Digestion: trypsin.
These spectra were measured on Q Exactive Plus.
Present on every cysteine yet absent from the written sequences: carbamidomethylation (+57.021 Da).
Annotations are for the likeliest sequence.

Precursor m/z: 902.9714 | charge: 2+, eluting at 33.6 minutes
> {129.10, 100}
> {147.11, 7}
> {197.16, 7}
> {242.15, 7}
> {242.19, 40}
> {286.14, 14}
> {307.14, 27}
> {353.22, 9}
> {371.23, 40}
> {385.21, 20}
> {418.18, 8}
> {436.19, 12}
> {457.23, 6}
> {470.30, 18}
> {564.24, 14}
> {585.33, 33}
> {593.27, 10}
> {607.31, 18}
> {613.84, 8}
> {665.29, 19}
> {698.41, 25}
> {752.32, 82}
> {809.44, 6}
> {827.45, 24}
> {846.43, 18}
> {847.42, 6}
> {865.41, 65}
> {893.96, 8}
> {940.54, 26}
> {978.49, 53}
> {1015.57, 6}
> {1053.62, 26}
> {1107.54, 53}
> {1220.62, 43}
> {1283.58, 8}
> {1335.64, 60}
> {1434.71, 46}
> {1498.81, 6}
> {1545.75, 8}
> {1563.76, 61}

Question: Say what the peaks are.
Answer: 129.10 is y(1)-H2O | 752.32 is y(6) | 865.41 is y(7) | 1563.76 is y(13) | 1335.64 is y(11) | 1107.54 is y(9) | 978.49 is y(8) | 1434.71 is y(12) | 1220.62 is y(10) | 242.19 is b(2) | 371.23 is b(3) | 585.33 is b(5) | 307.14 is y(2) | 940.54 is b(8) | 1053.62 is b(9) | 698.41 is b(6) | 827.45 is b(7) | 665.29 is y(5) | 846.43 is y(14)²⁺ | 470.30 is b(4) | 564.24 is y(4) | 436.19 is y(3) | 353.22 is b(3)-H2O | 1545.75 is y(13)-H2O | 893.96 is precursor-H2O²⁺ | 418.18 is y(3)-H2O | 147.11 is y(1) | 1498.81 is b(13) | 457.23 is int EVDL | 809.44 is b(7)-H2O

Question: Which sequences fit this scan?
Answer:
- LKEVDLEIISTQECK (99%)

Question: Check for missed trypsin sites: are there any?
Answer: 1 missed, following K2.

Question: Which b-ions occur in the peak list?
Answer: b2, b3, b4, b5, b6, b7, b8, b9 and b13.

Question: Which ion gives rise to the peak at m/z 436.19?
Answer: m/z 436.19 is labelled y(3), which refers to the last 3 residues (ECK), charge 1+.